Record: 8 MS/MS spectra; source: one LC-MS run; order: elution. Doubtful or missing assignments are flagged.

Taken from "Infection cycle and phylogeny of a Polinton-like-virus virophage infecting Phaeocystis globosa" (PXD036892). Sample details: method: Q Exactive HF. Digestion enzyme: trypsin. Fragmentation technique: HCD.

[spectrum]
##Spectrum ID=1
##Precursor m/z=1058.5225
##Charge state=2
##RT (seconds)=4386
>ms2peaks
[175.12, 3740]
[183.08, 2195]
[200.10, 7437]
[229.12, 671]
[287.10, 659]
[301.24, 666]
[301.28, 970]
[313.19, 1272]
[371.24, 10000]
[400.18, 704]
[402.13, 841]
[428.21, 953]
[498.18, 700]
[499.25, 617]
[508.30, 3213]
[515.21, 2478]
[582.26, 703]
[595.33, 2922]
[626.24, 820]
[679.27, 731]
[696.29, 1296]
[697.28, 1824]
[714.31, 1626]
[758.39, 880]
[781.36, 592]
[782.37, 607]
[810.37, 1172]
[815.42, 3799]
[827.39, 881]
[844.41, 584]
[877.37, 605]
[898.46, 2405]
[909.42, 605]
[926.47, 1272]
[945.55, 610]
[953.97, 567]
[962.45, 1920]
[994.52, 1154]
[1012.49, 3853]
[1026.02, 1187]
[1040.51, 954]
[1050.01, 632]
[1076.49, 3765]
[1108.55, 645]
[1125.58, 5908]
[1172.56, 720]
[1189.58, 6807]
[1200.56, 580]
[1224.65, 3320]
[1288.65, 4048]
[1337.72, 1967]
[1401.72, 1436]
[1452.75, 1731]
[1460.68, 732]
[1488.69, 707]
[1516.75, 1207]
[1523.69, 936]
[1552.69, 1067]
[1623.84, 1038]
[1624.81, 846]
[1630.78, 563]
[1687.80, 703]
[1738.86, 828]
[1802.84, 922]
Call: AQLDGNDLVLNM[Oxidation]GYSHPVR selected as M+1 - 0.99
Modified residues: oxidation on M12 | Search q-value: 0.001
Annotation:
y1 175.12
b2-NH3 183.08
b2 200.10
int LD 229.12
int DGN 287.10
b3 313.19
y3 371.24
int LDGN 400.18
int DGND 402.13
b4 428.21
y4 508.30
b6-NH3 582.26
y5 595.33
b7-H2O 696.29
b7-NH3 697.28
b7 714.31
y6 758.39
b8-NH3 810.37
y7 815.42
b8 827.39
y15++ 844.41
a9 898.46
b9-NH3 909.42
b9 926.47
y8 962.45
y9-CH4SO 1012.49
precursor-CH4SO++ 1026.02
y9 1076.49
y10-CH4SO 1125.58
y10-NH3 1172.56
y10 1189.58
y11-CH4SO 1224.65
y11 1288.65
y12-CH4SO 1337.72
y12 1401.72
y13-CH4SO 1452.75
y13 1516.75
y14 1630.78
y15 1687.80
y16-CH4SO 1738.86
y16 1802.84

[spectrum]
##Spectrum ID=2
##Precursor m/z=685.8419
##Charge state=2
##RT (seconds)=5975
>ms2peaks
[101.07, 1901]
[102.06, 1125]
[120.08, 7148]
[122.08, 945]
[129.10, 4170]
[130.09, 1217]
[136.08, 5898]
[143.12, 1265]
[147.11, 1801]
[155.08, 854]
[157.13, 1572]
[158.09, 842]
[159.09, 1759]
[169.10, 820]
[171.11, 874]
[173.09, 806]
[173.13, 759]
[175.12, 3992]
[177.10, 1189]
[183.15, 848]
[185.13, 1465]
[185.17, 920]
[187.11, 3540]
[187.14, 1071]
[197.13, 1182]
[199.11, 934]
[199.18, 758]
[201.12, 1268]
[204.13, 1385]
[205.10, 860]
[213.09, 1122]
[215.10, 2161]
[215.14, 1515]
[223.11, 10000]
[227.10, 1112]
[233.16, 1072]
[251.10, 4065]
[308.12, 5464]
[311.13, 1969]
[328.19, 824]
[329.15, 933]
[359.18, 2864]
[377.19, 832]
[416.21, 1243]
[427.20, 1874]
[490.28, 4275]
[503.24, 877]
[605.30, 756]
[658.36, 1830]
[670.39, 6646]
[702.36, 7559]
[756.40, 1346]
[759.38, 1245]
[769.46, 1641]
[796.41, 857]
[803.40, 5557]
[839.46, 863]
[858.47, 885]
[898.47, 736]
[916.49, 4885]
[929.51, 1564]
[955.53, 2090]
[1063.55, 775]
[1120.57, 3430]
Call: SYGFLTPDLW[Oxidation]R - 0.90
Modified residues: oxidation on W10 | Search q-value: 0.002
Annotation:
immonium F 120.08
immonium Y 136.08
y1-NH3 158.09
immonium W 159.09
int TP-CO 171.11
y1 175.12
int GF-CO 177.10
int LT-CO 187.14
int LT-H2O 197.13
int TP 199.11
int GF 205.10
int PD 213.09
int LT 215.14
a2 223.11
b2 251.10
b3 308.12
y2-H2O 359.18
y2 377.19
y3 490.28
y4 605.30
y5 702.36
y6 803.40
y7-H2O 898.47
y7 916.49
y8 1063.55
y9 1120.57

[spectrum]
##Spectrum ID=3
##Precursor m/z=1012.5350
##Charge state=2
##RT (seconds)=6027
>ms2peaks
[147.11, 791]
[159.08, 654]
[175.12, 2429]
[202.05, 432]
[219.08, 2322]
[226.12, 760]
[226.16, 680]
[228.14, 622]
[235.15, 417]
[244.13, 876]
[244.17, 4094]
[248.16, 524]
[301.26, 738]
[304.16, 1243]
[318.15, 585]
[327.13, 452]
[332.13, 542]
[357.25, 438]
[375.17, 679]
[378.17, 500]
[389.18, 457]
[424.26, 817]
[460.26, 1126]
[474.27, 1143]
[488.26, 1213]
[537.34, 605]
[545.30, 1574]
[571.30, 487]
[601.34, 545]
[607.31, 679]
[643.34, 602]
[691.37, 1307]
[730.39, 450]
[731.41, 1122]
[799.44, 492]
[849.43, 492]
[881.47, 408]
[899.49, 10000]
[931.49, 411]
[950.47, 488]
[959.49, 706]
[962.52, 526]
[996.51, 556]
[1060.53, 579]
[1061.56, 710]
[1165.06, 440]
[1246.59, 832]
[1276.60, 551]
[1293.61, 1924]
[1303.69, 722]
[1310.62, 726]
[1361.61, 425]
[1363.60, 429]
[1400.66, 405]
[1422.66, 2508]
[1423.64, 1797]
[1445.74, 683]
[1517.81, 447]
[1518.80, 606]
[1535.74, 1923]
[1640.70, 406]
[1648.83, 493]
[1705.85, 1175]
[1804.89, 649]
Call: VYDKTLELNAQYDLLPK selected as M+1 - 0.70; or VYDKTLELN[Deamidated]AQYDLLPK - 0.15; or anything else - 0.15
The 1 Da shift has two readings: isotope or deamidation.
Annotation for the first candidate:
y1 147.11
y2-H2O 226.16
a2 235.15
y2 244.17
y3 357.25
b3 378.17
y8++ 474.27
b4-H2O 488.26
b5 607.31
y11-H2O++ 643.34
y6-NH3 731.41
b7 849.43
b15-H2O++ 881.47
b8 962.52
y9 1061.56
y11 1303.69
y13 1517.81
b13-H2O 1535.74
b14-H2O 1648.83

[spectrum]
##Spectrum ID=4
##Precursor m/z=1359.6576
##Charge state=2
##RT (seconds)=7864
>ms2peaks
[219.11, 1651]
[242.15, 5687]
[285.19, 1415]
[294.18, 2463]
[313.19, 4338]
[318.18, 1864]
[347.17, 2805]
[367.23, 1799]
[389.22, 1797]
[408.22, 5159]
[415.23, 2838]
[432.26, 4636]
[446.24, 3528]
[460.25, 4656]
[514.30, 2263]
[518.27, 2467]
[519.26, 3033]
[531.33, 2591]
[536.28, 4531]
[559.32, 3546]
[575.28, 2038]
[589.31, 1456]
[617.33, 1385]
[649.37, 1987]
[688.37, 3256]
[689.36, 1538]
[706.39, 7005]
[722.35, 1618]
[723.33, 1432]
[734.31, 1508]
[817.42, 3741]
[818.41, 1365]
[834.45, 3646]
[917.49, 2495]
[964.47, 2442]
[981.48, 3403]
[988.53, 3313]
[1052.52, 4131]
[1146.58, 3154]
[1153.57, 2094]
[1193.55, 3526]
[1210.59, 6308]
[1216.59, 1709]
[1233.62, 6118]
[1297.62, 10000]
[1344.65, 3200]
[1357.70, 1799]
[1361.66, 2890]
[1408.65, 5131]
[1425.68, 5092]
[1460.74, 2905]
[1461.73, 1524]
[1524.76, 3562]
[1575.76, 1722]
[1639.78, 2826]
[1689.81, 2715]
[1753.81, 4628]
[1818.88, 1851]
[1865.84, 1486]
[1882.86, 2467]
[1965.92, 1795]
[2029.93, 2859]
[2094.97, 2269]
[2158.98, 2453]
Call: AGIAFVEFENDVQSGTAM[Oxidation]QGLQNFK selected as M+1 - 0.90
Modified residues: oxidation on M18 | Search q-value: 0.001
Annotation:
int AF 219.11
b3 242.15
a4 285.19
y2 294.18
b4 313.19
int AFV 318.18
int GIAF 389.22
y3 408.22
a5 432.26
b5 460.25
y4-H2O 518.27
y4-NH3 519.26
a6 531.33
y4 536.28
b6 559.32
y5 649.37
b7 688.37
y6-NH3 689.36
y6 706.39
b8-H2O 817.42
y7 834.45
y8-CH4SO 917.49
b9 964.47
y8 981.48
y9 1052.52
y11-CH4SO 1146.58
y10 1153.57
b11 1193.55
y11 1210.59
y12-CH4SO 1233.62
y12 1297.62
y13-NH3 1408.65
y13 1425.68
y14-CH4SO 1460.74
y14 1524.76
y15 1639.78
y16-CH4SO 1689.81
y16 1753.81
b18-H2O 1865.84
y17 1882.86
y18-CH4SO 1965.92
y18 2029.93
y19-CH4SO 2094.97
y19 2158.98

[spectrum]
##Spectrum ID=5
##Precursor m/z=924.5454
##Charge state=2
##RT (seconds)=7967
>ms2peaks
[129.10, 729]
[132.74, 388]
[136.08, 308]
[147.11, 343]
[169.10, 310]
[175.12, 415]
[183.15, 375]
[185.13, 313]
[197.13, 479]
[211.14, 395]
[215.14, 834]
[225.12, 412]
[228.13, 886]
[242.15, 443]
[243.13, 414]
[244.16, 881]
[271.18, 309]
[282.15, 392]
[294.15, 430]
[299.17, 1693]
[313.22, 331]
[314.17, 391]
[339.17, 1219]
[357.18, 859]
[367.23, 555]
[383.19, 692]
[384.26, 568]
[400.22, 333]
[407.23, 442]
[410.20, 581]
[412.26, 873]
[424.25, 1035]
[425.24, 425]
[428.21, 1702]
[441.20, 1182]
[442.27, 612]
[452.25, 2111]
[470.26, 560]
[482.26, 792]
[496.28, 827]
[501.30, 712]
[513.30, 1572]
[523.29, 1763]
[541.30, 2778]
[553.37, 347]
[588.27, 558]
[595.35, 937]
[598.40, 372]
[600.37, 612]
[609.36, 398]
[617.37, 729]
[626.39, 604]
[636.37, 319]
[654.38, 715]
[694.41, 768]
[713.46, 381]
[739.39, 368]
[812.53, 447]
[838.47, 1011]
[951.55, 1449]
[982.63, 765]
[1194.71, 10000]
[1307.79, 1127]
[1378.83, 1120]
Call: unassigned

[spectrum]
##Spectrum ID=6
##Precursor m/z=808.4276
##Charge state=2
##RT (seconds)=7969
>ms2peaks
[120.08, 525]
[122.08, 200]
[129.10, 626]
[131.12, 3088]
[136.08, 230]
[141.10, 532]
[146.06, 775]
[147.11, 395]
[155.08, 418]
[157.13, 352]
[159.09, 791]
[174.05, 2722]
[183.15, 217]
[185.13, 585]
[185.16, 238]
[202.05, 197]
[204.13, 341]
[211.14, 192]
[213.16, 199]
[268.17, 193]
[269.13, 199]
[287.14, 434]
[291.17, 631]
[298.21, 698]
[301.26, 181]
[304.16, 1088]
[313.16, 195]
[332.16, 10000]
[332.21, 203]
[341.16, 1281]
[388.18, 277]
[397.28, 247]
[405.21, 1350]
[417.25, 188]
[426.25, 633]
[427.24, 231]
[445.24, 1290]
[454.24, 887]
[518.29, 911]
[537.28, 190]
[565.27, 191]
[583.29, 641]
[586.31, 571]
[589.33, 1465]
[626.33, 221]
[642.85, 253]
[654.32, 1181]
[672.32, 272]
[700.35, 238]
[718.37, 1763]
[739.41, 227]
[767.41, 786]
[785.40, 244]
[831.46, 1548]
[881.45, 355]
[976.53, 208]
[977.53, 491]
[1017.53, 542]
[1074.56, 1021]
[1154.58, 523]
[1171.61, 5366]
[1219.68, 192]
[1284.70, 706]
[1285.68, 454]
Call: IW[Dioxidation]LPGWIEAINSGK - 0.90
Modified residues: dioxidation on W2 | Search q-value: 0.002
Annotation:
y1-H2O 129.10
y1 147.11
int PG 155.08
int AI-CO 157.13
immonium W 159.09
int LP-CO 183.15
int AI 185.13
y2 204.13
int LP 211.14
int LPG 268.17
y3 291.17
a2 304.16
b2 332.16
int PGW 341.16
y4-NH3 388.18
y4 405.21
a3 417.25
b3 445.24
int LPGW 454.24
y5 518.29
int PGWIE 583.29
y11++ 586.31
y6 589.33
y12++ 642.85
int PGWIEA 654.32
y7 718.37
b6 785.40
y8 831.46
y9 1017.53
y10 1074.56
y11-NH3 1154.58
y11 1171.61
y12 1284.70

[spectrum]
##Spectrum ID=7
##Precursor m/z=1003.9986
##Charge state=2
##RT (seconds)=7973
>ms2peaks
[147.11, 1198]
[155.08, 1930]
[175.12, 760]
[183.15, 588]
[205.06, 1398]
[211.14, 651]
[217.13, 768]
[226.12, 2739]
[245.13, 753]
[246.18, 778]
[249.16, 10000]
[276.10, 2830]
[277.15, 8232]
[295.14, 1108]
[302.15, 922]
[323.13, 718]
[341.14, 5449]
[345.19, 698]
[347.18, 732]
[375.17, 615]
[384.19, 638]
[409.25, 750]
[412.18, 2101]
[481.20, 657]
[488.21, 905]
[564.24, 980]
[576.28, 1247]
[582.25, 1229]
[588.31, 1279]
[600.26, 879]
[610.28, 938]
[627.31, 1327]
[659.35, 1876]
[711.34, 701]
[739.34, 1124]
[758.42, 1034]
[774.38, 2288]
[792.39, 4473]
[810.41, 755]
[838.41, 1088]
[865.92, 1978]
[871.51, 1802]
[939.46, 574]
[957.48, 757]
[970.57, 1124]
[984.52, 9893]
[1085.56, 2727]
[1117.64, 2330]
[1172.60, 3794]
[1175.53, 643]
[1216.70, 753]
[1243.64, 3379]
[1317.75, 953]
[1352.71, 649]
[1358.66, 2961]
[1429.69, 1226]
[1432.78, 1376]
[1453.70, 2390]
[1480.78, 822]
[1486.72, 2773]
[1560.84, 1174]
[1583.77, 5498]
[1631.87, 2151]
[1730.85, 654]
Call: YIFPGADASTPLFW[Dioxidation]YVK - 0.90
Modified residues: dioxidation on W14 | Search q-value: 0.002
Annotation:
y1 147.11
int PG 155.08
int PL-CO 183.15
int PL 211.14
int FP-CO 217.13
int PGA 226.12
int FP 245.13
y2 246.18
a2 249.16
b2 277.15
int FPG 302.15
int PGAD 341.14
y3 409.25
int PGADA 412.18
int W[Dioxidation]YV 481.20
int PLFW[Dioxidation] 576.28
y4-NH3 610.28
y4 627.31
int PLFW[Dioxidation]Y 739.34
y5 774.38
y14++ 792.39
int PLFW[Dioxidation]YV 838.41
y15++ 865.92
y7 984.52
y8 1085.56
y9 1172.60
y10 1243.64
y11 1358.66
y12 1429.69
y13 1486.72
y14 1583.77
y15 1730.85

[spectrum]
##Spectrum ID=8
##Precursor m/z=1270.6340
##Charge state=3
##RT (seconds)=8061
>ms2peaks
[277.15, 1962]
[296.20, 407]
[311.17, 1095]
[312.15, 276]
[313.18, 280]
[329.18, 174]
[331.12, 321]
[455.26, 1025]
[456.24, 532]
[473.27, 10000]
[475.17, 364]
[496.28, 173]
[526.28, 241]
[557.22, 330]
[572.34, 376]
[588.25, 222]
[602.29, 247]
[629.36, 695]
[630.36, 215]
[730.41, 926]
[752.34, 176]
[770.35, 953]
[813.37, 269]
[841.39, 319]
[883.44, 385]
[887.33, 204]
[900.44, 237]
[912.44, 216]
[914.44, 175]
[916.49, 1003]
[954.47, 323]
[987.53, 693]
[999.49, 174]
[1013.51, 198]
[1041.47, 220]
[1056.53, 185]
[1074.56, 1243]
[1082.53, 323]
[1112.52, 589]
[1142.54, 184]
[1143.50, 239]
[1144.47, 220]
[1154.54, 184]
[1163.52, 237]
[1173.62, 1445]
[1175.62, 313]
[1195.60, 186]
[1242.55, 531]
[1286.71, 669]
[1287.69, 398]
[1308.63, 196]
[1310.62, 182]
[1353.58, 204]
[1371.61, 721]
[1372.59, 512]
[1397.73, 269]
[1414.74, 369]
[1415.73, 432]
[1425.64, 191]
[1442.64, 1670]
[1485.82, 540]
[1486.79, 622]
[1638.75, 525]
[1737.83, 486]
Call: GGDTPTDQDQKVEAPVVTEEDIAQIVSAWTGVP[Oxidation]VNK - 0.55; or anything else - 0.45
Annotation:
int PVV 296.20
int IAQ 313.18
b4 331.12
y4-H2O 455.26
y4-NH3 456.24
y4 473.27
int TEED 475.17
int PVVTE 526.28
int PTDQD 557.22
y5 572.34
y6 629.36
y7 730.41
b15++ 770.35
b9 887.33
y8 916.49
y9 987.53
y10 1074.56
b11 1143.50
b22-NH3++ 1154.54
y11 1173.62
y22-H2O++ 1175.62
b12 1242.55
y12 1286.71
b25-NH3++ 1310.62
b13-H2O 1353.58
b13 1371.61
y13-NH3 1397.73
y13 1414.74
b14 1442.64
y14 1485.82
b16 1638.75
b17 1737.83